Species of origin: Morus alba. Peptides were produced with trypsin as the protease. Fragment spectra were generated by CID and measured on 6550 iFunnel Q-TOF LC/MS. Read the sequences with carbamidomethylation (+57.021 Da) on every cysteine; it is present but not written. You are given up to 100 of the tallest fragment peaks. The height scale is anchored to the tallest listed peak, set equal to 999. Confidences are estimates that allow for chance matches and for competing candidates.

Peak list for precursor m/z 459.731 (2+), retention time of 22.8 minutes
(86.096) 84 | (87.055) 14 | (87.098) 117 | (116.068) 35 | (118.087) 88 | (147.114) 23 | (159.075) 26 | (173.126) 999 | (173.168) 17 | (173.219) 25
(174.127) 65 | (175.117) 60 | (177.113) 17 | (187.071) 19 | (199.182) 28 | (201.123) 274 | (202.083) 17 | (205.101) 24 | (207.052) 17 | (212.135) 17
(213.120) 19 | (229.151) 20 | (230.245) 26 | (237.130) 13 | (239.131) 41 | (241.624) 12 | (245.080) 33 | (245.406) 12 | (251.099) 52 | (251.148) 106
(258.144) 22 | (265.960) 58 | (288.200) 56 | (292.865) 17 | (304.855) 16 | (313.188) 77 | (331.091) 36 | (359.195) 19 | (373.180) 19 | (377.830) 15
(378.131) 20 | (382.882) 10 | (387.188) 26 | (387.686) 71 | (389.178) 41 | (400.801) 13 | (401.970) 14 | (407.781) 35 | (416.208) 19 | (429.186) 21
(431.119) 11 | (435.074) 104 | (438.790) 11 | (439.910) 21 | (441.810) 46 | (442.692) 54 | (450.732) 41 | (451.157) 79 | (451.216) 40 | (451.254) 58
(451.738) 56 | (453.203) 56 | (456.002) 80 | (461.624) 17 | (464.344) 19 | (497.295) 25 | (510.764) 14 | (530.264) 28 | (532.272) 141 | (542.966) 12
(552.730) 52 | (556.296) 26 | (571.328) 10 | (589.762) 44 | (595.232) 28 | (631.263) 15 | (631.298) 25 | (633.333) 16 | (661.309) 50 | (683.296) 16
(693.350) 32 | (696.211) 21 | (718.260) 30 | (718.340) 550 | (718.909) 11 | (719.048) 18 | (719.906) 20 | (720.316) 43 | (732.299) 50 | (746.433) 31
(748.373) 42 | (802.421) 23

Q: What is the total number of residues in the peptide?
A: Peptide length = 8 residues.

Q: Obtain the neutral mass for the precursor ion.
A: Result 917.447 Da; calc: (m/z − 1.00728) × 2.

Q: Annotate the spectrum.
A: [(175.117, "y1 +R"), (288.200, "y2 +I"), (532.272, "y4 +DE"), (661.309, "y5 +E"), (718.340, "y6 +G"), (416.208, "y7(2+) +I"), (201.123, "b2 +SI"), (258.144, "b3 +G"), (387.188, "b4 +E"), (631.263, "b6 +DE"), (173.126, "a2"), (450.732, "precursor-H2O(2+)"), (451.216, "precursor-NH3(2+)"), (159.075, "GE-CO internal"), (187.071, "GE internal"), (86.096, "immonium L/I"), (174.127, "a2 iso1")]

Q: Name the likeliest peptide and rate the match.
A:
1) SIGEDEIR (98%)

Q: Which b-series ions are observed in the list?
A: b2, b3, b4 and b6.

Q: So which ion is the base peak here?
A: mz=173.126; ion=a2; description=the first 2 residues (SI), charge 1+, minus CO

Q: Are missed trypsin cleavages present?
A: No site was missed.

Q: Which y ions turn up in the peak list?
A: y1, y2, y4, y5, y6 and y7.